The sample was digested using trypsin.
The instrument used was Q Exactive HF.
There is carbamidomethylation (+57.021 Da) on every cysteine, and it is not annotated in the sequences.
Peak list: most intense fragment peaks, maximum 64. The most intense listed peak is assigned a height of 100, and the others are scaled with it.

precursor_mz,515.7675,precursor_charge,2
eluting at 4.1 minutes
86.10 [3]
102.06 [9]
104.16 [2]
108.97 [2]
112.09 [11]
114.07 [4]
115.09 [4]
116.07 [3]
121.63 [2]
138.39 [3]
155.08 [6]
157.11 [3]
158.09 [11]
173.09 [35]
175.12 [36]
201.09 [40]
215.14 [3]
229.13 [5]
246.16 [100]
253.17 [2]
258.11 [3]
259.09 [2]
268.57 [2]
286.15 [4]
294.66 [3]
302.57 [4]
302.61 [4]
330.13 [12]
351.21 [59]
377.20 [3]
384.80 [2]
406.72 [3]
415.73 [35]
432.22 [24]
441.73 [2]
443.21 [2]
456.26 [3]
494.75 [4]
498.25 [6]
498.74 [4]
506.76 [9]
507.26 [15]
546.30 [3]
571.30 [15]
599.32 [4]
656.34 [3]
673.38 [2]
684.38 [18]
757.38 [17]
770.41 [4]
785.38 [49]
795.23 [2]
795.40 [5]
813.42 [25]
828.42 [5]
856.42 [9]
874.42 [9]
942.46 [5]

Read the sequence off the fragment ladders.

From precursor m/z 515.7675 and charge 2+, the neutral mass comes to 1029.520 Da.

For the y series, read from the C-terminus and start from water plus a proton (19.018):
y1 175.12: +156.10 = R
y2 246.16: +71.04 = A
y(n) 432.22: +186.06 = a gap that fits W, or A + D, or E + G (order open)
Beyond the last y ion, up to the whole peptide (MH+): 598.31 = unidentified residues

Series: b; read from: N-terminus; start: a proton (1.007):
b2 201.09: +200.08 = a gap that fits A + E (order open)
b3 330.13: +129.04 = E
b4 443.21: +113.08 = L/I
b5 599.32: +156.11 = R
b6 656.34: +57.02 = G
b7 785.38: +129.04 = E
Remainder from the last b ion to MH+ minus water: 227.14 = a gap that fits A + R, or L/I + N, or Q + V (order open)

From these steps alone: {200.08}ELRGEAR. Each L may be isoleucine.

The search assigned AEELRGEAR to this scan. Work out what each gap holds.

200.08 Da is AE, whose residues add up to 200.080.
Total: 1029.520 Da calculated, 1029.520 Da from the precursor.

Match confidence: very high
Ion assignments: {"175.12": "y(1)", "246.16": "y(2)", "432.22": "y(4)", "294.66": "y(5)²⁺", "351.21": "y(6)²⁺", "415.73": "y(7)²⁺", "201.09": "b(2)", "330.13": "b(3)", "443.21": "b(4)", "599.32": "b(5)", "656.34": "b(6)", "785.38": "b(7)", "157.11": "y(1)-H2O", "158.09": "y(1)-NH3", "229.13": "y(2)-NH3", "571.30": "y(5)-NH3", "286.15": "y(5)-NH3²⁺", "684.38": "y(6)-NH3", "813.42": "y(7)-NH3", "406.72": "y(7)-H2O²⁺", "942.46": "y(8)-NH3", "173.09": "a(2)", "757.38": "a(7)", "506.76": "prec-H2O²⁺", "507.26": "prec-NH3²⁺", "258.11": "GEA internal", "259.09": "EE internal", "456.26": "ELRG internal", "86.10": "Imm-L/I", "102.06": "Imm-E", "112.09": "Imm-R-NH3"}